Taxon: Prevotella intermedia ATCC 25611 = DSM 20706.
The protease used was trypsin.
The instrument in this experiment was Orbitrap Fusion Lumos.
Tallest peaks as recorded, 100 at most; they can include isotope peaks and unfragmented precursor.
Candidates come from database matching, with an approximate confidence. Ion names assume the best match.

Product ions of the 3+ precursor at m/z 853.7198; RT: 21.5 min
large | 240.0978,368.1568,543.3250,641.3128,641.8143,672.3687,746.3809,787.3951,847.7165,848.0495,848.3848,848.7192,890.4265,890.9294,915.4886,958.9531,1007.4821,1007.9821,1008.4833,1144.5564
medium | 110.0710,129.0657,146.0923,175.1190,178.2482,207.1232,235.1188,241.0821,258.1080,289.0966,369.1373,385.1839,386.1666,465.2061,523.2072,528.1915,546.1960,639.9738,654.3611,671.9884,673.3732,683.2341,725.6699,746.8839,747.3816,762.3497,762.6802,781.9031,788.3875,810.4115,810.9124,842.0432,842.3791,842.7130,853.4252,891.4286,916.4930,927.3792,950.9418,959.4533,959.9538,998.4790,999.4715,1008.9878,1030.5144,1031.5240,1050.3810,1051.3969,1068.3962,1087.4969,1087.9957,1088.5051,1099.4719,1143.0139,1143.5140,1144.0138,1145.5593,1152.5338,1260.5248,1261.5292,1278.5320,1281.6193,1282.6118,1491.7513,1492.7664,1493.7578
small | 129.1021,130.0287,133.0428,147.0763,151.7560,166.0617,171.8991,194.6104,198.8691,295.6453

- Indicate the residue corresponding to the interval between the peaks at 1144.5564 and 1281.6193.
  The peaks are 137.0629 apart, matching histidine (H) with residue mass 137.0589.

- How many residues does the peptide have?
  22 residues in total.

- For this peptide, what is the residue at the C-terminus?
  Arginine, symbol R.

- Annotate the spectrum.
  175.1190 (y1+), 543.3250 (y5+), 672.3687 (y6+), 787.3951 (y7+), 915.4886 (y8+), 1030.5144 (y9+), 1144.5564 (y10+), 1281.6193 (y11+), 641.3128 (y11++), 1491.7513 (y13+), 746.3809 (y13++), 781.9031 (y14++), 810.4115 (y15++), 890.4265 (y16++), 958.9531 (y17++), 1007.4821 (y18++), 1087.4969 (y19++), 258.1080 (b2+), 386.1666 (b3+), 546.1960 (b4+), 1068.3962 (b9+), 1278.5320 (b11+), 654.3611 (y6-H2O+), 998.4790 (y18-H2O++), 1143.0139 (y20-NH3++), 240.0978 (b2-H2O+), 241.0821 (b2-NH3+), 368.1568 (b3-H2O+), 369.1373 (b3-NH3+), 528.1915 (b4-H2O+), 1050.3810 (b9-H2O+), 1260.5248 (b11-H2O+), 847.7165 (precursor-H2O+++), 129.0657 (int. GA), 207.1232 (int. PH-CO), 235.1188 (int. PH), 289.0966 (int. QC(cam)), 523.2072 (int. QC(cam)PH), 110.0710 (imm(H)), 133.0428 (imm(C(cam))), 641.8143 (y11++ M+1), 673.3732 (y6+ M+1), 746.8839 (y13++ M+1), 747.3816 (y13++ M+2), 810.9124 (y15++ M+1), 848.0495 (precursor-H2O+++ M+1), 848.3848 (precursor-H2O+++ M+2), 848.7192 (precursor-H2O+++ M+3), 890.9294 (y16++ M+1), 891.4286 (y16++ M+2), 916.4930 (y8+ M+1), 959.4533 (y17++ M+1), 959.9538 (y17++ M+2), 1007.9821 (y18++ M+1), 1008.4833 (y18++ M+2), 1008.9878 (y18++ M+3), 1031.5240 (y9+ M+1), 1087.9957 (y19++ M+1), 1088.5051 (y19++ M+2), 1143.5140 (y20-NH3++ M+1), 1144.0138 (y20-NH3++ M+2), 1145.5593 (y10+ M+1), 1261.5292 (b11-H2O+ M+1), 1282.6118 (y11+ M+1), 1492.7664 (y13+ M+1), 1493.7578 (y13+ M+2)

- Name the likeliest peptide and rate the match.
  EQQC(cam)PHC(cam)GAPLHNDKDEPTIGR
Reliability: 0.99